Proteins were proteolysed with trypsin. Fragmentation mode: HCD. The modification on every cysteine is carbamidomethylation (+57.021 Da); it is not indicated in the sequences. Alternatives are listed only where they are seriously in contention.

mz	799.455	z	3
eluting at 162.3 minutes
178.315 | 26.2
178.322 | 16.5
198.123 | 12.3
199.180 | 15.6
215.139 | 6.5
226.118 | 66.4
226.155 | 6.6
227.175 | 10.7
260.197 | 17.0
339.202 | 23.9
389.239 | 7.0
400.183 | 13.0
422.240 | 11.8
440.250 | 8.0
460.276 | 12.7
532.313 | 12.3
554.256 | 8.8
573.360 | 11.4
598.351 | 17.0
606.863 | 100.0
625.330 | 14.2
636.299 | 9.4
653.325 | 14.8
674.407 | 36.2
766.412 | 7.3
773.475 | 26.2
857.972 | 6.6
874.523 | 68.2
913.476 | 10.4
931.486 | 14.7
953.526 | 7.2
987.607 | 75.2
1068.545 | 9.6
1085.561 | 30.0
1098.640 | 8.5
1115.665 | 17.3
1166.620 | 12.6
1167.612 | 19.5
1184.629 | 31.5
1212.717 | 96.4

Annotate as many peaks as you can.
198.12	int. PQ-CO
199.18	a2
215.14	int. LT
226.12	int. PQ
227.18	b2
260.20	y2
339.20	int. PQL
389.24	y3
400.18	int. PTNS
440.25	int. PQLT
460.28	y4
532.31	b5
554.26	int. PTNSPG
573.36	y5
598.35	y11-NH3(2+)
606.86	y11(2+)
674.41	y6
773.48	y7
874.52	y8
913.48	b9-H2O
931.49	b9
987.61	y9
1085.56	b11
1098.64	y10-NH3
1115.67	y10
1166.62	b12-H2O
1167.61	b12-NH3
1184.63	b12
1212.72	y11

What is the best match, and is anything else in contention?
LLGFTPTNSPGVPQLTVTLAELK - 0.99

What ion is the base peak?
It is y11(2+) at m/z 606.863: the last 11 residues (PQLTVTLAELK), charge 2+.